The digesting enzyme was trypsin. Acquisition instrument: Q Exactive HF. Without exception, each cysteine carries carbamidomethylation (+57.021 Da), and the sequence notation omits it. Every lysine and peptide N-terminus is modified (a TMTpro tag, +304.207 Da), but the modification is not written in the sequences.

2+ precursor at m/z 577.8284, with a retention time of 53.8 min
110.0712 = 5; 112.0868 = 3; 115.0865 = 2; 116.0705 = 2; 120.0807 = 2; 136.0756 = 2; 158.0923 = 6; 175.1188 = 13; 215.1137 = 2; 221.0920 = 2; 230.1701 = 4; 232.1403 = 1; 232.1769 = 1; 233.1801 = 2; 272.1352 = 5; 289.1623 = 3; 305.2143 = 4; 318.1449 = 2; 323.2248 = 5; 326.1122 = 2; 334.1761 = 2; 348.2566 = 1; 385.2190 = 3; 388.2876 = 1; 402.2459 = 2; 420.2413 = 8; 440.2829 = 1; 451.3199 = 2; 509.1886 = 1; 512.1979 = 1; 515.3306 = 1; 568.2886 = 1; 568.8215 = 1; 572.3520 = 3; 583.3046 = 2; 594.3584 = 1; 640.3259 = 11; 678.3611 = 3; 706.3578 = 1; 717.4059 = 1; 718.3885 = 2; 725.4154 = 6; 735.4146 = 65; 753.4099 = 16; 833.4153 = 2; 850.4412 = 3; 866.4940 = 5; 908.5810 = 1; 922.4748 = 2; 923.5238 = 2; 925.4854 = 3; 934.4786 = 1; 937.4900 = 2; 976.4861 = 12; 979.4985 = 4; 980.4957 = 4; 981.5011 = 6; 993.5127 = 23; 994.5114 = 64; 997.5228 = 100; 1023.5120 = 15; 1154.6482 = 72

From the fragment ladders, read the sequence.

Precursor: m/z 577.8284; charge: 2+; neutral mass: 1153.642 Da.

Reading the y ions from the C-terminus, with water plus a proton (19.018) as the start:
y1 175.1188: +156.1010 = R
y2 232.1403: +57.0215 = G
y3 289.1623: +57.0220 = G
y4 402.2459: +113.0836 = L/I
y5 515.3306: +113.0847 = L/I
y6 572.3520: +57.0214 = G
y7 735.4146: +163.0626 = Y
Remainder from the last y ion to MH+: 419.23 = D with the terminal +304.21

b series read N-terminus first; origin at a proton (1.007):
b1 420.2413: +419.2340 = D with the terminal +304.21
b2 583.3046: +163.0633 = Y
b3 640.3259: +57.0213 = G
b4 753.4099: +113.0840 = L/I
b5 866.4940: +113.0841 = L/I
b6 923.5238: +57.0298 = G
Beyond the last b ion, up to the whole peptide (MH+, less water): 213.12 = possibly G + R, or N + V

Record: peptide DYGLLGGR, matched; mass 1153.642 Da, calculated. Note that the steps do not separate L from I.

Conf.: secure
Interpreted peaks: {"112.0868": "imm R-NH3", "136.0756": "imm Y", "158.0923": "y1-NH3", "175.1188": "y1", "215.1137": "y2-NH3", "232.1403": "y2", "272.1352": "y3-NH3", "289.1623": "y3", "305.2143": "whole tag", "334.1761": "internal-YGL", "385.2190": "y4-NH3", "402.2459": "y4", "420.2413": "b1", "515.3306": "y5", "568.8215": "p-H2O^2+", "572.3520": "y6", "583.3046": "b2", "640.3259": "b3", "718.3885": "y7-NH3", "725.4154": "a4", "735.4146": "y7", "753.4099": "b4", "866.4940": "b5", "923.5238": "b6", "1154.6482": "p"}